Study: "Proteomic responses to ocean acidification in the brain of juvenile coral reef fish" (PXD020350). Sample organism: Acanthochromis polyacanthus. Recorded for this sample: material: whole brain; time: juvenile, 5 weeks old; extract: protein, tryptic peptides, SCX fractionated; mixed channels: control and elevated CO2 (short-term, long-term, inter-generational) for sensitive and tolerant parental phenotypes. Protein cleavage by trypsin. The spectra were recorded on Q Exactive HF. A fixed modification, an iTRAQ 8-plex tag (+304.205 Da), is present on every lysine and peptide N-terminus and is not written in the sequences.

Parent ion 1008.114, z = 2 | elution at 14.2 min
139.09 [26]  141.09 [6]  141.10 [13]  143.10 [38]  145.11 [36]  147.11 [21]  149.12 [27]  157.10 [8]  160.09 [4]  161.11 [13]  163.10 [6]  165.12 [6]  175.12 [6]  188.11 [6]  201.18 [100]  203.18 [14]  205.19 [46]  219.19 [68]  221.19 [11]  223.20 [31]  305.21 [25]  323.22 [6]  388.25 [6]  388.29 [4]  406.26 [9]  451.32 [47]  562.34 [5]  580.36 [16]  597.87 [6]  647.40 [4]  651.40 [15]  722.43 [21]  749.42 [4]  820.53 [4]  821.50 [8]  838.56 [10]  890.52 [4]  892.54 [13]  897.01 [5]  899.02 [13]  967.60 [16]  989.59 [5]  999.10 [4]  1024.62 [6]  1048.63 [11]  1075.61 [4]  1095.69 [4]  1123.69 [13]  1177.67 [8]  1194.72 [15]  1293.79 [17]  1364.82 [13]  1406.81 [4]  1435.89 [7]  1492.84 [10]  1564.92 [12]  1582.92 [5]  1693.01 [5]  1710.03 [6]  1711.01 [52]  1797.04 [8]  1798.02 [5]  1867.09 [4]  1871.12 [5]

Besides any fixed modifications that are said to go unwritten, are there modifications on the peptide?
Nope.

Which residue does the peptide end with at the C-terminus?
Lysine, K.

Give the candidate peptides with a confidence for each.
TKEGVAVAAEK
Match confidence: 99%

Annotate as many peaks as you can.
| m/z | ion |
|---|---|
| 305.21 | tag ion |
| 406.26 | b1 |
| 451.32 | y1 |
| 562.34 | b5^2+ |
| 580.36 | y2 |
| 597.87 | b6^2+ |
| 647.40 | b7^2+ |
| 651.40 | y3 |
| 722.43 | y4 |
| 821.50 | y5 |
| 838.56 | b2 |
| 892.54 | y6 |
| 967.60 | b3 |
| 999.10 | p-H2O^2+ |
| 1024.62 | b4 |
| 1048.63 | y8 |
| 1095.69 | a5 |
| 1123.69 | b5 |
| 1177.67 | y9 |
| 1194.72 | b6 |
| 1293.79 | b7 |
| 1364.82 | b8 |
| 1564.92 | b10 |

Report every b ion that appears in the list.
b1, b2, b3, b4, b5, b6, b7, b8 and b10.

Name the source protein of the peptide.
Beta-synuclein (A0A3Q1EPJ9), residues 64 to 74; it is shared, with other genes numbering 1.